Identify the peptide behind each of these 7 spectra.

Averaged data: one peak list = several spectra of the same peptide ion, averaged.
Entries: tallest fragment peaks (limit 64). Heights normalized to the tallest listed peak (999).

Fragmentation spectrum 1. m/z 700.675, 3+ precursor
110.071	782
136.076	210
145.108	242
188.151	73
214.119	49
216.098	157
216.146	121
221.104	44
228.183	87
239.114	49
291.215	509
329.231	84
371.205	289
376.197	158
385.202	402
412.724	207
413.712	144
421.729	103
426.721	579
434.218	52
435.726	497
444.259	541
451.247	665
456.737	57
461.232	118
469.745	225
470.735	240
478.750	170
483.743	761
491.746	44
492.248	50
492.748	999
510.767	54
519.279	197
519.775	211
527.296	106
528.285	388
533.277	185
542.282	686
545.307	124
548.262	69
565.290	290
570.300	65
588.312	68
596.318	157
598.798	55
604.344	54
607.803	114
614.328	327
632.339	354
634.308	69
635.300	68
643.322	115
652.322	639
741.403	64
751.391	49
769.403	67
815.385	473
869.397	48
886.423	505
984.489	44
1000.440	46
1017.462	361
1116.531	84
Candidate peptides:
1. (itraq4)-ALDTSHTNVMAYSNC(cam)K(itraq4): 0.99
Molecular formula: C82[13C]6H142N24[15N]2O29S2
Calculated monoisotopic mass: 2099.0019 Da
Backbone bonds with an ion: 15 of 15
What each peak is: {"imm H": 110.071, "imm Y": 136.076, "whole tag": 145.108, "a1": 188.151, "internal-NV": 214.119, "internal-TN": 216.098, "b1": 216.146, "internal-HT-H2O": 221.104, "internal-HT": 239.114, "y1": 291.215, "b2": 329.231, "b6-H2O^2": 376.197, "b6^2": 385.202, "b7-H2O^2": 426.721, "y2-NH3": 434.218, "b7^2": 435.726, "b3": 444.259, "y2": 451.247, "b8-H2O^2": 483.743, "b8^2": 492.748, "b4-H2O": 527.296, "b9-H2O^2": 533.277, "b9^2": 542.282, "b4": 545.307, "y3-NH3": 548.262, "y3": 565.290, "b10-H2O^2": 598.798, "a5": 604.344, "b10^2": 607.803, "b5-H2O": 614.328, "b5": 632.339, "y4-H2O": 634.308, "y4-NH3": 635.300, "b11^2": 643.322, "y4": 652.322, "a6": 741.403, "b6-H2O": 751.391, "b6": 769.403, "y5": 815.385, "y6-NH3": 869.397, "y6": 886.423, "b8": 984.489, "y7-NH3": 1000.440, "y7": 1017.462, "y8": 1116.531}

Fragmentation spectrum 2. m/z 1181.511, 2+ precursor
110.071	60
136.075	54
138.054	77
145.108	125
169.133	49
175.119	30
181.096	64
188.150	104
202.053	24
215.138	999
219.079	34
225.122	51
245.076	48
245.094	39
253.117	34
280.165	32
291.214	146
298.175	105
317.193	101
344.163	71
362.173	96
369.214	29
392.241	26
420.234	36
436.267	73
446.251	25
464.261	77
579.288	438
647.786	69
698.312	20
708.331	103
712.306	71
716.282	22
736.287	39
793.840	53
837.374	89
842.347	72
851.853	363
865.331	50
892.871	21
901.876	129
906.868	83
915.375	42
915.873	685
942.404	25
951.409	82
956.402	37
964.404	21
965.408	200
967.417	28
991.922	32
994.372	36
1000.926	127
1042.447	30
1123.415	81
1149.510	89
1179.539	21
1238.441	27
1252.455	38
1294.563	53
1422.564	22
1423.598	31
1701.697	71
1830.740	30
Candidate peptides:
1. (itraq4)-ATFDEEEGRDEYDEVAM(ox)PV: 0.99
Molecular formula: C97[13C]3H148N23[15N]O40S
Calculated monoisotopic mass: 2361.0076 Da
Backbone bonds with an ion: 14 of 18
What each peak is: {"imm Y": 136.075, "whole tag": 145.108, "a1": 188.150, "y2": 215.138, "internal-AM(ox)": 219.079, "internal-DE": 245.076, "internal-M(ox)P": 245.094, "y3-CH4SO": 298.175, "b2": 317.193, "y3-H2O": 344.163, "y3": 362.173, "y4-CH4SO": 369.214, "a3": 436.267, "b3-H2O": 446.251, "b3": 464.261, "b4": 579.288, "b10^2": 647.786, "b5": 708.331, "b11^2": 712.306, "b12^2": 793.840, "b6": 837.374, "b13-H2O^2": 842.347, "b14-H2O^2": 906.868, "b14^2": 915.873, "b15-H2O^2": 956.402, "b15^2": 965.408, "b16-H2O^2": 991.922, "b16^2": 1000.926, "parent-CH4SO^2": 1149.510, "b9": 1179.539, "b10": 1294.563, "b11": 1423.598, "b13": 1701.697, "b14": 1830.740}

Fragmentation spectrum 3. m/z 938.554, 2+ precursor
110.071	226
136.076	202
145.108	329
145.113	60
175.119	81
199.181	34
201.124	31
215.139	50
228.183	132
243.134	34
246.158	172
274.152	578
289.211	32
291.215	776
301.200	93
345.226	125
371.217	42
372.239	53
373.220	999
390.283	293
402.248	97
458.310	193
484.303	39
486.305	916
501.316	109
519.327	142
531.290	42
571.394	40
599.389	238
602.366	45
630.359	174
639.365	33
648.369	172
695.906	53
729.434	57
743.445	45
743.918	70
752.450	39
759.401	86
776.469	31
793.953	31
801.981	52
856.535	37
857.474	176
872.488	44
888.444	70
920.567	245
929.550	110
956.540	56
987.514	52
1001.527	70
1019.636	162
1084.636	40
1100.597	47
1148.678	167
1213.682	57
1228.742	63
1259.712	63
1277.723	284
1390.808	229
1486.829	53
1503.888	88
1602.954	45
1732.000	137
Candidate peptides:
1. (itraq4)-EVIIEEVK(itraq4)EEVK(itraq4): 0.99
Molecular formula: C76[13C]9H146N17[15N]3O26
Calculated monoisotopic mass: 1875.0930 Da
Backbone bonds with an ion: 11 of 11
What each peak is: {"whole tag": 145.108, "internal-IE-CO": 215.139, "internal-IE": 243.134, "a1": 246.158, "b1": 274.152, "y1": 291.215, "a2": 345.226, "b2": 373.220, "y2": 390.283, "internal-K(itraq4)E": 402.248, "a3": 458.310, "b3": 486.305, "y3-H2O": 501.316, "y3": 519.327, "internal-K(itraq4)EE": 531.290, "a4": 571.394, "b4": 599.389, "y4-H2O": 630.359, "y8^2": 639.365, "y4": 648.369, "y9^2": 695.906, "y10-H2O^2": 743.445, "b10^2": 743.918, "y10^2": 752.450, "y11^2": 801.981, "b6": 857.474, "y5": 920.567, "parent-H2O^2": 929.550, "b7": 956.540, "y6": 1019.636, "y7": 1148.678, "b8": 1228.742, "y8-H2O": 1259.712, "y8": 1277.723, "y9": 1390.808, "b10": 1486.829, "y10": 1503.888, "y11": 1602.954}

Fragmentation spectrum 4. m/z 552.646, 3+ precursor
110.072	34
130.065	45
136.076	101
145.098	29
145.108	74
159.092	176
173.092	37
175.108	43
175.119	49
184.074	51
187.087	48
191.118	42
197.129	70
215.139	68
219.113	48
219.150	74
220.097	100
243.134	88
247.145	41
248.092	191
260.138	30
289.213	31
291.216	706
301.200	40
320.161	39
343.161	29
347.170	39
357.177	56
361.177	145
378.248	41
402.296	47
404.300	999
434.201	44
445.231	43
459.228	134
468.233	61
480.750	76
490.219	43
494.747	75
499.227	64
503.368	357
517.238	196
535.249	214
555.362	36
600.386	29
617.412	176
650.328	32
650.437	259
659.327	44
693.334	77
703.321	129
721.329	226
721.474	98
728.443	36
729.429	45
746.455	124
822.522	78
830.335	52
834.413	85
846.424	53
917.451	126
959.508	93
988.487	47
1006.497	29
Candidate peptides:
1. (itraq4)-DSSTWLTAFVLK(itraq4): 0.99
Molecular formula: C72[13C]6H122N16[15N]2O21
Calculated monoisotopic mass: 1654.9174 Da
Backbone bonds with an ion: 11 of 11
What each peak is: {"internal-TA-CO": 145.098, "whole tag": 145.108, "imm W": 159.092, "internal-TA": 173.092, "internal-AF-CO": 191.118, "internal-LT-H2O": 197.129, "internal-LT": 215.139, "internal-AF": 219.113, "internal-FV-CO": 219.150, "internal-FV": 247.145, "b1": 260.138, "y1": 291.216, "internal-TAF": 320.161, "b2": 347.170, "y2": 404.300, "b3": 434.201, "y3": 503.368, "b4-H2O": 517.238, "b4": 535.249, "y4": 650.437, "a5": 693.334, "b5-H2O": 703.321, "b5": 721.329, "y5": 721.474, "y6": 822.522, "b6": 834.413, "b7-H2O": 917.451, "b8-H2O": 988.487, "b8": 1006.497}

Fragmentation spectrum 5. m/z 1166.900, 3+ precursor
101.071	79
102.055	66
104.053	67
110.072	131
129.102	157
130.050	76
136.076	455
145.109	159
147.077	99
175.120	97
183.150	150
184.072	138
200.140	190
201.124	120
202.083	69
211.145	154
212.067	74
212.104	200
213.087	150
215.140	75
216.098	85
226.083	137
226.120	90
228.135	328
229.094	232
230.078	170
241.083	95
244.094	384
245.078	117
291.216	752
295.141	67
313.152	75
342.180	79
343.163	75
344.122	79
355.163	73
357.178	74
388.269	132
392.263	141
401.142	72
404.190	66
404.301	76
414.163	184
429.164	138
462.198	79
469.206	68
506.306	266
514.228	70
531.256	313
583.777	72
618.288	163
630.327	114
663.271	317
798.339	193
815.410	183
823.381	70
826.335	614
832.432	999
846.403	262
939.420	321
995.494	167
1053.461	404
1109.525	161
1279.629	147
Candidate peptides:
1. (itraq4)-DSDSNYINLINNGNILIDQENYPNDNTK(itraq4): 0.90
Molecular formula: C143[13C]6H232N40[15N]2O55
Calculated monoisotopic mass: 3497.6790 Da
Backbone bonds with an ion: 11 of 27
What each peak is: {"imm Q": 101.071, "imm E": 102.055, "imm Y": 136.076, "whole tag": 145.109, "internal-SN-H2O": 184.072, "internal-IN-CO": 200.140, "internal-SN": 202.083, "internal-PN": 212.104, "internal-NT": 216.098, "internal-IN": 228.135, "internal-NN": 229.094, "internal-ND": 230.078, "internal-DQ": 244.094, "y1": 291.216, "internal-INN": 342.180, "internal-NDN": 344.122, "internal-IDQ": 357.178, "y2": 392.263, "b3": 462.198, "y3": 506.306, "b5": 663.271, "a6": 798.339, "y6-NH3": 815.410, "b6": 826.335, "y6": 832.432, "b7": 939.420, "y7": 995.494, "b8": 1053.461, "b10": 1279.629}

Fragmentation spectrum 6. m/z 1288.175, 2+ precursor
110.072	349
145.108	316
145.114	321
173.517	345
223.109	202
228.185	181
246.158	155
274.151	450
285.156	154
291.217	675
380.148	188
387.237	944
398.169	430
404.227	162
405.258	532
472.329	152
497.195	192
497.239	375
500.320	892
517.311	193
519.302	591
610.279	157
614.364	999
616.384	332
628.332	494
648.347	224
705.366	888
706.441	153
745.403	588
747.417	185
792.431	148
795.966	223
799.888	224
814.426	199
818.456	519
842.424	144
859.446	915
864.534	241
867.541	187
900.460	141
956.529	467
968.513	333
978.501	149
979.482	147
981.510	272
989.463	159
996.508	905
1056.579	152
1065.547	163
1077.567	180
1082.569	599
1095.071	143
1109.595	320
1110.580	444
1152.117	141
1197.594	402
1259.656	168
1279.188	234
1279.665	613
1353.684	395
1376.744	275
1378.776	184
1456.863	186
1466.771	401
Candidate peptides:
1. (itraq4)-EIINMNHILGVDTYLGENNK(itraq4): 0.99
Molecular formula: C107[13C]6H183N29[15N]2O35S
Calculated monoisotopic mass: 2574.3356 Da
Backbone bonds with an ion: 18 of 19
From protein: Ubiquitin carboxyl-terminal hydrolase UCH54 (UCH54, Q8IIJ6)
Residues: 53-72
What each peak is: {"imm H": 110.072, "whole tag": 145.108, "a1": 246.158, "b1": 274.151, "y1": 291.217, "internal-DTY": 380.148, "b2": 387.237, "y2": 405.258, "a3": 472.329, "internal-NMNH": 497.195, "b3": 500.320, "y3": 519.302, "b4": 614.364, "y4": 648.347, "y5": 705.366, "b5": 745.403, "b12^2": 747.417, "y6": 818.456, "b6-NH3": 842.424, "b6": 859.446, "a7": 968.513, "b7-H2O": 978.501, "b7-NH3": 979.482, "y7": 981.510, "b7": 996.508, "y8-NH3": 1065.547, "y8": 1082.569, "y18^2": 1095.071, "b8": 1109.595, "y9": 1197.594, "parent-H2O^2": 1279.188, "y11": 1353.684, "b11": 1378.776, "y12": 1466.771}

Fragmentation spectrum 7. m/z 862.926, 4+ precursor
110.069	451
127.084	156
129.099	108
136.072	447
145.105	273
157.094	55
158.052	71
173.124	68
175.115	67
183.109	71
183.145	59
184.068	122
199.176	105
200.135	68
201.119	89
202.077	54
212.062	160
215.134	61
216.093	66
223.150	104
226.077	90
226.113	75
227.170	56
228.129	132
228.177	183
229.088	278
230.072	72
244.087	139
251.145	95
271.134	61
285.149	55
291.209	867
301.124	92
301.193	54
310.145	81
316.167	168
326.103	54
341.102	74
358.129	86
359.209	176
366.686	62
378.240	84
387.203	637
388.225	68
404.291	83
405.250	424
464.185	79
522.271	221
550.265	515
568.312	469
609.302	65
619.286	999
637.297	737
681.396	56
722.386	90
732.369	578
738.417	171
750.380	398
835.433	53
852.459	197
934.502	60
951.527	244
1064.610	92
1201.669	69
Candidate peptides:
1. (itraq4)-GNAYSIIINNENNNMDYYHIVNGIYNK(itraq4): 0.99
Molecular formula: C147[13C]6H230N40[15N]2O47S
Calculated monoisotopic mass: 3447.6761 Da
Backbone bonds with an ion: 14 of 26
What each peak is: {"imm H": 110.069, "imm Y": 136.072, "whole tag": 145.105, "internal-SI-CO": 173.124, "internal-SI-H2O": 183.109, "internal-II-CO": 199.176, "internal-IN-CO": 200.135, "internal-SI": 201.119, "internal-NE-CO": 216.093, "internal-HI-CO": 223.150, "internal-NE-H2O": 226.077, "internal-II": 227.170, "internal-IN": 228.129, "internal-NN": 229.088, "internal-NE": 244.087, "internal-HI": 251.145, "internal-VNG": 271.134, "internal-NGI": 285.149, "y1": 291.209, "internal-YH": 301.124, "b2": 316.167, "internal-NNE": 358.129, "a3": 359.209, "b3": 387.203, "y2-NH3": 388.225, "y2": 405.250, "internal-YYH": 464.185, "a4": 522.271, "b4": 550.265, "y3": 568.312, "a5": 609.302, "b5-H2O": 619.286, "b5": 637.297, "y4": 681.396, "a6": 722.386, "b6-H2O": 732.369, "y5": 738.417, "b6": 750.380, "y6-NH3": 835.433, "y6": 852.459, "y7-NH3": 934.502, "y7": 951.527, "y8": 1064.610, "y9": 1201.669}

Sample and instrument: Sample organism: Plasmodium falciparum. Fragment ions were generated by HCD.